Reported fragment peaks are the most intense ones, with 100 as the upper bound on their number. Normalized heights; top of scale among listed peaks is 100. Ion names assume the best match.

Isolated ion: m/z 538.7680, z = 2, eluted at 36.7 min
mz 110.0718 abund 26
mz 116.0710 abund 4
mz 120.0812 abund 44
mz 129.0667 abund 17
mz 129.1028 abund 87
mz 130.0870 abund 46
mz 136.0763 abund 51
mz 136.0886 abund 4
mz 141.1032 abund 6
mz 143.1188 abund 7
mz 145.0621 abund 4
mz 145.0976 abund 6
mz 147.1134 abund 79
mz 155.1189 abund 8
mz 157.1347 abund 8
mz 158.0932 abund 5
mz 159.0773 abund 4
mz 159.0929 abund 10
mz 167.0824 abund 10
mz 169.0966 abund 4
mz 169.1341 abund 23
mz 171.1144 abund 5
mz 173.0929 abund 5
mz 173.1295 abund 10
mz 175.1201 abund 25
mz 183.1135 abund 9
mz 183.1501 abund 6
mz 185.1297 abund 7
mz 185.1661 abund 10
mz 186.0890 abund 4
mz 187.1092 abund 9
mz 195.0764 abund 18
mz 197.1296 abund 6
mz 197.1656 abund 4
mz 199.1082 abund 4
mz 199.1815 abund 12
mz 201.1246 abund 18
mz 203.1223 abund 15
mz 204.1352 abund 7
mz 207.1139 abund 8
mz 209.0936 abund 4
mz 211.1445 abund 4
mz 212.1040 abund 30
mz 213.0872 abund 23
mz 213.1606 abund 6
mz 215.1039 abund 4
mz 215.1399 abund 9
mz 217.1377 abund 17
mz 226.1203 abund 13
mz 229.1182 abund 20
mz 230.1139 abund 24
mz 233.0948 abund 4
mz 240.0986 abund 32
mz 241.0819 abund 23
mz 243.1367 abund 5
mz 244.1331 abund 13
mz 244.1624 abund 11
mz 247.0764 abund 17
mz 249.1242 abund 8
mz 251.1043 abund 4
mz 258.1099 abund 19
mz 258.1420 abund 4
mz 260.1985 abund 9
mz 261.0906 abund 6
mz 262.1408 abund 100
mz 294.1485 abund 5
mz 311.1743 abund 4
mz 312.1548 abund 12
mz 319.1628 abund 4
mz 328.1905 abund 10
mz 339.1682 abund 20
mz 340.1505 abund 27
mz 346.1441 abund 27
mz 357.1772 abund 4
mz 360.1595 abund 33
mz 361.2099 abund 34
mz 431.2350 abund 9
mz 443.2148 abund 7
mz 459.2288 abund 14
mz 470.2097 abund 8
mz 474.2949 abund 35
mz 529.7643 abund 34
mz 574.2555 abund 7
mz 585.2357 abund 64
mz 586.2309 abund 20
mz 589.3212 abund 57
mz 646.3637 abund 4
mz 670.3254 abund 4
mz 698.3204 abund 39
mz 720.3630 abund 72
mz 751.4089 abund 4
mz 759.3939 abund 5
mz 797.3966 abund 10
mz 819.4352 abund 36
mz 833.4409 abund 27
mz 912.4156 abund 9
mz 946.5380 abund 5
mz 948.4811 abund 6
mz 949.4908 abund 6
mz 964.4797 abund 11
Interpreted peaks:
147.11 y1
262.14 y2
361.21 y3
474.29 y4
589.32 y5
720.36 y6
819.44 y7
948.48 y8
258.11 b2
357.18 b3
129.10 y1-H2O
130.09 y1-NH3
244.13 y2-H2O
240.10 b2-H2O
241.08 b2-NH3
339.17 b3-H2O
340.15 b3-NH3
470.21 b4-H2O
585.24 b5-H2O
698.32 b6-H2O
797.40 b7-H2O
912.42 b8-H2O
230.11 a2
529.76 prec-H2O^2
185.17 int(LV-CO)
187.11 int(VD-CO)
201.12 int(EV-CO)
213.16 int(LV)
215.10 int(VD)
229.12 int(EV)
247.08 int(MD)
328.19 int(DLV)
346.14 int(VMD)
360.16 int(EVM)
443.21 int(DLVD)
459.23 int(VMDL)
949.49 y8 13C
Candidate: QEVMDLVDK, probability 0.99
Mods: none
Formula: C45H77N11O17S
Calculated mass: 1075.5220 Da
Bonds covered: 8 of 8
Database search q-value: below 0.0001
Measured neutral mass: 1075.521 Da
Stretches of unproven order: none

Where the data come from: The peptides come from proteins digested with trypsin. Fragmentation was carried out by HCD.